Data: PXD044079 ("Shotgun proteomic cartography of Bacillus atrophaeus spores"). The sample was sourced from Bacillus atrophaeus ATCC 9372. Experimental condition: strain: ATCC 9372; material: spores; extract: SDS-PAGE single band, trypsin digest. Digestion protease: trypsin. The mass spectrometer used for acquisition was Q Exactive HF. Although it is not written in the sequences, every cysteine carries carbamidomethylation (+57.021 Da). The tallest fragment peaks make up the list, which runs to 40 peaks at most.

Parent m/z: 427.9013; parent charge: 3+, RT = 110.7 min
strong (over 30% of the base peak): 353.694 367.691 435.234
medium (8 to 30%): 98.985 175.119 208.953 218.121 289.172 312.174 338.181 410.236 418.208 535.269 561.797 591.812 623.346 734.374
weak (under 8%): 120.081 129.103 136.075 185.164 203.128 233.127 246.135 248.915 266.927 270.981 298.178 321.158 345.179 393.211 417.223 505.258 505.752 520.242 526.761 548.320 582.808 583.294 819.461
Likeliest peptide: VLQLLELPYR plus a calcium ion in place of two protons (+37.947 Da), site not determined
Confidence: very likely, 90%
Other possibilities: none found
Peak identities: 175.12 = y1; 338.18 = y2; 435.23 = y3; 218.12 = y3(2+); 548.32 = y4; 535.27 = y8(2+); 591.81 = y9(2+); 734.37 = b6; 321.16 = y2-17; 417.22 = y3-18; 418.21 = y3-17; 526.76 = y8-17(2+); 582.81 = y9-18(2+); 583.29 = y9-17(2+); 185.16 = a2; 136.08 = immonium Y